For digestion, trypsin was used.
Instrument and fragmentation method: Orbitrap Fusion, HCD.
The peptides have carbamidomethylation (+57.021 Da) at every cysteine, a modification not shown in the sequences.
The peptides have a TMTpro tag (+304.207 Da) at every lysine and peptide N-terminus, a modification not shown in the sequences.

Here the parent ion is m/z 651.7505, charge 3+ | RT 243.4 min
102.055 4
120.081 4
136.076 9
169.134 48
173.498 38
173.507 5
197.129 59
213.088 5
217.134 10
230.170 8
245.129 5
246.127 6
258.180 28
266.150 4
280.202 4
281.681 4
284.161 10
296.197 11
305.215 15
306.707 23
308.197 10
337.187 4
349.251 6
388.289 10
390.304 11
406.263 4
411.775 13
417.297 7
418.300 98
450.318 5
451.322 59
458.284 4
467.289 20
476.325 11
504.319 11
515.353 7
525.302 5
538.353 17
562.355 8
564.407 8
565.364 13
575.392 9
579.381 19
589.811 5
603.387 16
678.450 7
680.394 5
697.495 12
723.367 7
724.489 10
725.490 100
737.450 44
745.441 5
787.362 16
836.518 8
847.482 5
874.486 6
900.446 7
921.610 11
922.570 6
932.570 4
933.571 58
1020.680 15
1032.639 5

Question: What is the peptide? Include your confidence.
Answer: LPPIPVVPVSAQK 99%

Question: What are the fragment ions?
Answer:
int(PV-CO)	169.134
int(PV)	197.129
int(PVS-H2O)	266.150
y2-NH3++	281.681
int(PVS)	284.161
int(PVV)	296.197
tag ion	305.215
int(PPI)	308.197
a1	390.304
b1	418.300
y1	451.322
y6-H2O++	458.284
y6++	467.289
int(PPIPV)	504.319
b2	515.353
y2-NH3	562.355
y2	579.381
int(PPIPVV)	603.387
a4	697.495
b4	725.490
y4	737.450
y5	836.518
b6	921.610
y6	933.571
b7	1020.680
y7	1032.639

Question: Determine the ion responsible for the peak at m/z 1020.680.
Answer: m/z 1020.680 is identified as b7, representing the first 7 residues (LPPIPVV), charge 1+.

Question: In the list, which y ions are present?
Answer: y1, y2, y4, y5, y6 and y7.

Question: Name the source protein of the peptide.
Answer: Mitochondrial import receptor subunit TOM34 (Tomm34, Q9CYG7), residues 144 to 156.

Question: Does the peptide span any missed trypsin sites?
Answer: The peptide contains none.